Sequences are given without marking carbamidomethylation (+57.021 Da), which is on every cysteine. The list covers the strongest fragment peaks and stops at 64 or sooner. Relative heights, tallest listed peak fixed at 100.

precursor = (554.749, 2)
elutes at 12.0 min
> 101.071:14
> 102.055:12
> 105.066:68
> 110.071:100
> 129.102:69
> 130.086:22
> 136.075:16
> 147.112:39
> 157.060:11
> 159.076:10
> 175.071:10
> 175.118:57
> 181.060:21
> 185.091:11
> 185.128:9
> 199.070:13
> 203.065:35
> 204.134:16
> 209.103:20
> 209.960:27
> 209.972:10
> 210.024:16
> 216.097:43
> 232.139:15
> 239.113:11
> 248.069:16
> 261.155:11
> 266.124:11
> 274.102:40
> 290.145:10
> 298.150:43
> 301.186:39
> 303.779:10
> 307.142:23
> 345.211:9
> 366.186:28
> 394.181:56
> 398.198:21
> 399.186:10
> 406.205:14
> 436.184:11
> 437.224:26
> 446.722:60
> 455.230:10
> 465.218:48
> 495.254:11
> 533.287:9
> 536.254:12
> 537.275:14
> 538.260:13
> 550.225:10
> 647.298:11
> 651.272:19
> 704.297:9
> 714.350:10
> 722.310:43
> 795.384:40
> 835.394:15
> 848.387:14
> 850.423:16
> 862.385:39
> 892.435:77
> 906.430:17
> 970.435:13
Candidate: SDALATNECK (confident)
Matched intensity: 24%
Bond coverage: 8 of 9
Ion assignments:
> 101.071:14 [unknown]
> 102.055:12 [Imm-E]
> 105.066:68 [unknown]
> 110.071:100 [unknown]
> 129.102:69 [y1-H2O]
> 130.086:22 [y1-NH3]
> 136.075:16 [unknown]
> 147.112:39 [y1]
> 157.060:11 [unknown]
> 159.076:10 [unknown]
> 175.071:10 [a2]
> 175.118:57 [unknown]
> 181.060:21 [unknown]
> 185.091:11 [unknown]
> 185.128:9 [unknown]
> 199.070:13 [unknown]
> 203.065:35 [b2]
> 204.134:16 [unknown]
> 209.103:20 [unknown]
> 209.960:27 [unknown]
> 209.972:10 [unknown]
> 210.024:16 [unknown]
> 216.097:43 [unknown]
> 232.139:15 [unknown]
> 239.113:11 [unknown]
> 248.069:16 [unknown]
> 261.155:11 [unknown]
> 266.124:11 [unknown]
> 274.102:40 [b3]
> 290.145:10 [unknown]
> 298.150:43 [unknown]
> 301.186:39 [unknown]
> 303.779:10 [unknown]
> 307.142:23 [y2]
> 345.211:9 [unknown]
> 366.186:28 [unknown]
> 394.181:56 [unknown]
> 398.198:21 [unknown]
> 399.186:10 [unknown]
> 406.205:14 [unknown]
> 436.184:11 [y3]
> 437.224:26 [unknown]
> 446.722:60 [unknown]
> 455.230:10 [unknown]
> 465.218:48 [unknown]
> 495.254:11 [unknown]
> 533.287:9 [unknown]
> 536.254:12 [unknown]
> 537.275:14 [unknown]
> 538.260:13 [unknown]
> 550.225:10 [y4]
> 647.298:11 [unknown]
> 651.272:19 [y5]
> 704.297:9 [y6-H2O]
> 714.350:10 [unknown]
> 722.310:43 [y6]
> 795.384:40 [unknown]
> 835.394:15 [y7]
> 848.387:14 [unknown]
> 850.423:16 [unknown]
> 862.385:39 [unknown]
> 892.435:77 [unknown]
> 906.430:17 [y8]
> 970.435:13 [unknown]

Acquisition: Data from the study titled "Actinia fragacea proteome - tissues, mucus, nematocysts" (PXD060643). Sampled organism(s): Actinia fragacea. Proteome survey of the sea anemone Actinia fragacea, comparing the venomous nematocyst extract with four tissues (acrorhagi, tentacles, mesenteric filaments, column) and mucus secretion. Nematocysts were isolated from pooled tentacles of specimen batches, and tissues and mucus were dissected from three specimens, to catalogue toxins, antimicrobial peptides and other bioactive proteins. Sample conditions: extract: SDT buffer protein extract, trypsin digest. The digestion used trypsin. Fragmentation: HCD; instrument: Q Exactive HF.